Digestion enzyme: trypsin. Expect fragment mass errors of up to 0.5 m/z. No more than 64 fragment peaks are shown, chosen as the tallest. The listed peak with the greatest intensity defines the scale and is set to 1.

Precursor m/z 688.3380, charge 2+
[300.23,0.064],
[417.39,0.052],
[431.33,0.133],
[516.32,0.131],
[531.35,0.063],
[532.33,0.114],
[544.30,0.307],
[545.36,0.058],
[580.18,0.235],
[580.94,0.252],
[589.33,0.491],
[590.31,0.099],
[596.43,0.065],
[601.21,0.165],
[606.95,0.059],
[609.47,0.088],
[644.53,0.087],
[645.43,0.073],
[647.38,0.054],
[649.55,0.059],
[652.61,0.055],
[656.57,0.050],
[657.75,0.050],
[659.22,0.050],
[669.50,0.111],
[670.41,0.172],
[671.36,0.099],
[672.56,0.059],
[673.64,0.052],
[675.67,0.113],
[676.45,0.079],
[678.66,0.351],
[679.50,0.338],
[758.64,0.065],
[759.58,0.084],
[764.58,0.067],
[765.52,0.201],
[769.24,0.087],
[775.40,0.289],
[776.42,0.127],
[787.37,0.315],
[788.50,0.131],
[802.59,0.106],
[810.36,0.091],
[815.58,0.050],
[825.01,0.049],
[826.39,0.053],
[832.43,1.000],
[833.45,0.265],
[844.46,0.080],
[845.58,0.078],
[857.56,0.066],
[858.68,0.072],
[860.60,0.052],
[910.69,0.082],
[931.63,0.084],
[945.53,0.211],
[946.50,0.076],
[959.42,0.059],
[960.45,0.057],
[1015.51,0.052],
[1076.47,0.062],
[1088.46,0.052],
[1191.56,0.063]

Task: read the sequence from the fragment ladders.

Given a precursor m/z of 688.3380 and a charge of 2+, the neutral mass equals 1374.661 Da.

Starting from water plus a proton (19.018), the y series reads from the C-terminus:
y ion 417.39: +398.37 = residues not identified by this step
y ion 532.33: +114.94 = D
y ion 589.33: +57.00 = G
y ion 775.40: +186.07 = W
y ion 832.43: +57.03 = G
y ion 945.53: +113.10 = L/I
y ion 1076.47: +130.94 = M
y ion 1191.56: +115.09 = D
From the last y ion to the whole peptide (MH+): 184.11 = perhaps A + L/I, or P + S (order unknown)

b ions, from the N-terminus, starting at a proton (1.007):
b ion 300.23: +299.22 = perhaps L/I + W (order unknown)
b ion 431.33: +131.10 = M
b ion 544.30: +112.97 = L/I
b ion 601.21: +56.91 = G
b ion 787.37: +186.16 = W
b ion 844.46: +57.09 = G
b ion 959.42: +114.96 = D
b ion 1088.46: +129.04 = E
Subtracting water and the last b ion from MH+: 269.20 = perhaps L/I + R (order unknown)

Partial sequence: {184.11}DMLGWGDE{269.20}. L stands for leucine or isoleucine, which have the same mass.

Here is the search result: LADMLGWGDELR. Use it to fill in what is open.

Gap 184.11 -> LA (184.121)
Gap 269.20 -> LR (269.185)
Total: 1374.660 Da calculated, 1374.661 Da from the precursor.

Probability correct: 0.99
Ions assigned:
y3 +ELR: 417.39
y4 +D: 532.33
y5 +G: 589.33
y6 +W: 775.40
y7 +G: 832.43
y8 +L: 945.53
y9 +M: 1076.47
y10 +D: 1191.56
y10 2+: 596.43
b3 +LAD: 300.23
b4 +M: 431.33
b5 +L: 544.30
b6 +G: 601.21
b7 +W: 787.37
b8 +G: 844.46
b9 +D: 959.42
b10 +E: 1088.46
b8-H2O: 826.39
a5: 516.32
b5 M+1: 545.36
y5 M+1: 590.31
y6 M+1: 776.42
b7 M+1: 788.50
y7 M+1: 833.45
y8 M+1: 946.50